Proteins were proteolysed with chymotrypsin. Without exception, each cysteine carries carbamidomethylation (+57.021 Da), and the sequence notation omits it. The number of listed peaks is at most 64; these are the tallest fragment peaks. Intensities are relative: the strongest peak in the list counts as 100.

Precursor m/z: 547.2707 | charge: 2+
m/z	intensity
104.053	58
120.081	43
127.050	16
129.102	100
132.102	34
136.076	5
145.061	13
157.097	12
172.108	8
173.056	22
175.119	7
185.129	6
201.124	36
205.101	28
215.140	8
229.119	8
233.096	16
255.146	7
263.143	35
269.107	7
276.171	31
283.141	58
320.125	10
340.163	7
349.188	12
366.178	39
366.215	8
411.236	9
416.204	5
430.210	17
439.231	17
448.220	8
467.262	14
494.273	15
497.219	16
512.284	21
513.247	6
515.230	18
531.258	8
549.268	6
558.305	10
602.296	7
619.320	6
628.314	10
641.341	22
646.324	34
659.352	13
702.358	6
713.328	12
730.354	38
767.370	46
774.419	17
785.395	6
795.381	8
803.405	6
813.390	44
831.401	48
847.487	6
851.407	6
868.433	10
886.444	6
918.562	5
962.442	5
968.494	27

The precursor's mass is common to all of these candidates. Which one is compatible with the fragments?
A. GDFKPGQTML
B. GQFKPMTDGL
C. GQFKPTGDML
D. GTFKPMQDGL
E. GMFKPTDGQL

Option: A; peptide: GDFKPGQTML. Count the b and y ions that match: 13 for A, 3 for B, 7 for C, 2 for D and 2 for E.

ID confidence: 0.99
Peaks accounted for:
* 104.053 = immonium M
* 120.081 = immonium F
* 132.102 = y1
* 145.061 = a2
* 173.056 = b2
* 263.143 = y2
* 283.141 = internal-PGQ
* 320.125 = b3
* 411.236 = internal-KPGQ
* 416.204 = b8^2
* 430.210 = b4-H2O
* 448.220 = b4
* 515.230 = internal-PGQTM
* 531.258 = y5-H2O
* 549.268 = y5
* 602.296 = b6
* 628.314 = y6-H2O
* 646.324 = y6
* 702.358 = a7
* 713.328 = b7-NH3
* 730.354 = b7
* 774.419 = y7
* 803.405 = a8
* 813.390 = b8-H2O
* 831.401 = b8
* 962.442 = b9